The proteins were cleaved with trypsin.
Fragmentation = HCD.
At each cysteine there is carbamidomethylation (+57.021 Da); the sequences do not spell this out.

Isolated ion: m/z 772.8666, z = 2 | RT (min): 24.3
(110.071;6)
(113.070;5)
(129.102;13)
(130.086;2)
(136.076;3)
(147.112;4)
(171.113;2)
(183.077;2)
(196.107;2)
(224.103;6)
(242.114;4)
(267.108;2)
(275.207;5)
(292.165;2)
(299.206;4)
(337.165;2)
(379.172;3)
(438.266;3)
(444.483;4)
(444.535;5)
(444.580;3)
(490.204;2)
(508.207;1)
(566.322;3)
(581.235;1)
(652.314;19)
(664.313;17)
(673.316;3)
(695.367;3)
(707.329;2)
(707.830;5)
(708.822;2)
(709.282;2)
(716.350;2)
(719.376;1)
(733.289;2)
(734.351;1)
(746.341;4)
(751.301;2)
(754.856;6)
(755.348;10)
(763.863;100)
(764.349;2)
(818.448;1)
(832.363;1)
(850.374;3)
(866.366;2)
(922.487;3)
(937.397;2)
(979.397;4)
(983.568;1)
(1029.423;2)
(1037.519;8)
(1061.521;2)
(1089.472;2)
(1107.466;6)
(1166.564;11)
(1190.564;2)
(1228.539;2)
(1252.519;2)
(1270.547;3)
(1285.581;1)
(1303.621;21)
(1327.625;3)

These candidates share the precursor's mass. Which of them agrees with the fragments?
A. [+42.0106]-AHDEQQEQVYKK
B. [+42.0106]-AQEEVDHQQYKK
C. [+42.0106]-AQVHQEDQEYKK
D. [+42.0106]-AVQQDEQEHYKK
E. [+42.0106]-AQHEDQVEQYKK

E

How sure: 99%
Annotation: 763.86 precursor-H2O++, 1303.62 y10+, 652.31 y10++, 129.10 y1-H2O+, 1166.56 y9+, 1037.52 y8+, 110.07 immonium H, 1107.47 b9+, 224.10 b2-H2O+, 275.21 y2+, 707.83 y11-NH3++, 147.11 y1+, 979.40 b8+, 242.11 b2+, 136.08 immonium Y, 379.17 b3+, 850.37 b7+, 1270.55 b10+, 922.49 y7+, 566.32 y4+, 695.37 y5+, 438.27 y3+, 764.35 precursor-NH3++, 716.35 y11++, 707.33 y11-H2O++, 1252.52 b10-H2O+, 1089.47 b9-H2O+, 267.11 HE internal, 751.30 b6+, 130.09 y1-NH3+, 490.20 b8++, 292.17 YK internal, 733.29 b6-H2O+, 508.21 b4+, 832.36 b7-H2O+